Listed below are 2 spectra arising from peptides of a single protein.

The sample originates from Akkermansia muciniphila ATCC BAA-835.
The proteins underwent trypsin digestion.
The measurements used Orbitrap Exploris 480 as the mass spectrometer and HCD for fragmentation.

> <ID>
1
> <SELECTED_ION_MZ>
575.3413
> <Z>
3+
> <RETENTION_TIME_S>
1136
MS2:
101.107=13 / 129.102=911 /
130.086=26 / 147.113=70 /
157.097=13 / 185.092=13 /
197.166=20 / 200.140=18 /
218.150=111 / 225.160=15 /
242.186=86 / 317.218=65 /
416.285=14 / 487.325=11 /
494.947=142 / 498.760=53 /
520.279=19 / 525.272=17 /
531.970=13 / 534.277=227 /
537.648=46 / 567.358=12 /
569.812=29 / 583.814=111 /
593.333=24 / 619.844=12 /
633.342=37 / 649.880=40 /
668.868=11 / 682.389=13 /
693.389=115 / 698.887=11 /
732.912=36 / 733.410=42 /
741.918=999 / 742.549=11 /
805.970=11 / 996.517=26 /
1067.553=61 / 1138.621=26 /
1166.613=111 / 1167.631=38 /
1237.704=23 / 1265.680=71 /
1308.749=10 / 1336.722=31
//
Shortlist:
1) LKPSILRDGQEAVVAK (99%)
Interpreted peaks: 741.918 y14++, 129.102 y1-H2O, 494.947 y14+++, 693.389 y13++, 218.150 y2, 242.186 b2, 147.113 y1, 317.218 y3, 537.648 y15+++, 733.410 y14-NH3++, 649.880 y12++, 1167.631 y11-H2O, 732.912 y14-H2O++, 130.086 y1-NH3, 593.333 y11++, 1237.704 b11, 200.140 y2-H2O, 225.160 b2-NH3, 416.285 y4, 682.389 internal PSILRD, 185.092 internal PS, 157.097 internal PS-CO, 101.107 imm(K), 567.358 internal PSILR, 805.970 y15++, 487.325 y5, 1308.749 b12

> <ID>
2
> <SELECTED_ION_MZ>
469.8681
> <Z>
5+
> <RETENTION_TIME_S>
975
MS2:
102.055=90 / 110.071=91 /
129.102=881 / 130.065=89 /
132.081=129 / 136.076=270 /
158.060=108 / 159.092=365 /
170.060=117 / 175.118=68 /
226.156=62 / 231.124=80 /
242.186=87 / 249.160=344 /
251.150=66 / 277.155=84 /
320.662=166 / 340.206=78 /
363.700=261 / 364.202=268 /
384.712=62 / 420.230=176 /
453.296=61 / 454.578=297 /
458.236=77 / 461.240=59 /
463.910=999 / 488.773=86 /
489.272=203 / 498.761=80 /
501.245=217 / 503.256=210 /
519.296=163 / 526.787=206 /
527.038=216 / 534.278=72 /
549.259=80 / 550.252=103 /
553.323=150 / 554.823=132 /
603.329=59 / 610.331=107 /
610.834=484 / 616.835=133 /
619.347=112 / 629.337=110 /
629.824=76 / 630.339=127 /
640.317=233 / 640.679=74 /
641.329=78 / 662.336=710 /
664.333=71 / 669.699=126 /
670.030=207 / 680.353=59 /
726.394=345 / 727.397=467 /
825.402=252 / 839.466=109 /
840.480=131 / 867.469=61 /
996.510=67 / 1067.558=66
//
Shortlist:
1) LKPSILRDGQEAVVAKHGEAAR (99%)
Interpreted peaks: 610.834 b11-NH3++, 640.317 y6, 503.256 y5, 670.030 y19+++ iso1, 420.230 y8++, 320.662 y6++, 519.296 y10++, 554.823 b10++, 669.699 y19+++, 619.347 b11++, 110.071 imm(H), 102.055 imm(E), 242.186 b2, 640.679 y18+++, 175.118 y1, 384.712 y7++
Probable co-eluting peptide: WDKHLPKYYR/3 at m/z 469.25, with 501.245 y3, 629.337 y4, 680.353 b5, 726.394 y5

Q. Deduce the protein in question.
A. Fructose-bisphosphate aldolase (Amuc_0721, B2UQ23).

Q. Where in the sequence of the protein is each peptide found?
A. LKPSILRDGQEAVVAK (222-237), LKPSILRDGQEAVVAKHGEAAR (222-243).

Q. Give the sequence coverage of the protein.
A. 6% of the sequence (22 out of 343 residues).